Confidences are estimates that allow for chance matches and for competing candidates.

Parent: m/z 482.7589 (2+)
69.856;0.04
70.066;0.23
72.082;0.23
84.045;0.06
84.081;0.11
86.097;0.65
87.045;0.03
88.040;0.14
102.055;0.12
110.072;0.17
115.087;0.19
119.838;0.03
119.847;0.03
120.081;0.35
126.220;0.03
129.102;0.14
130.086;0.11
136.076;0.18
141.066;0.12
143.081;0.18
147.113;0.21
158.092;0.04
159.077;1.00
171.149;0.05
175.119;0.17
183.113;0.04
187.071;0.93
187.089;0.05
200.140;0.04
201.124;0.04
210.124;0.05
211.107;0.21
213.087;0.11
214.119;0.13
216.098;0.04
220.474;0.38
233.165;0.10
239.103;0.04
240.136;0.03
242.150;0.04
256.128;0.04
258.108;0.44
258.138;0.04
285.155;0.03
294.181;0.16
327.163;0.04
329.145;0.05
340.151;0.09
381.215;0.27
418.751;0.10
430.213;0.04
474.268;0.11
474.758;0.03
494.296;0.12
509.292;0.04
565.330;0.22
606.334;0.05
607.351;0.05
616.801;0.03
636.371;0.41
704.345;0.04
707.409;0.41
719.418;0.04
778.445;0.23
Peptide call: DAAAAALSFK [99%]
PTMs: none; Elemental formula: C43H69N11O14; Monoisotopic mass: 963.5025 Da; Intensity explained: 66%; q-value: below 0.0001; Protein match: Enoyl-[acyl-carrier-protein] reductase, mitochondrial (Mecr, Q9V6U9); Residues: 335-344; Protein's organism: Drosophila melanogaster
Marked peaks:
  84.081 imm(K-17)
  86.097 imm(L/I)
  88.040 a1
  115.087 internal AA-28
  120.081 imm(F)
  129.102 y1-18
  130.086 y1-17
  143.081 internal AA
  147.113 y1
  159.077 a2
  183.113 internal LS-18
  187.071 b2
  201.124 internal LS
  214.119 internal AAA
  258.108 b3
  285.155 internal AAAA
  294.181 y2
  329.145 b4
  381.215 y3
  494.296 y4
  565.330 y5
  636.371 y6
  707.409 y7
  778.445 y8

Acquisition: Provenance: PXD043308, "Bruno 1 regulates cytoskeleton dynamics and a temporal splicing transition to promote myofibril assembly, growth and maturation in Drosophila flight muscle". Sample source (organism): Drosophila melanogaster. The sample: material: flight muscle. Protein digestion was performed with trypsin. MS2 spectra: HCD, acquired on Q Exactive HF.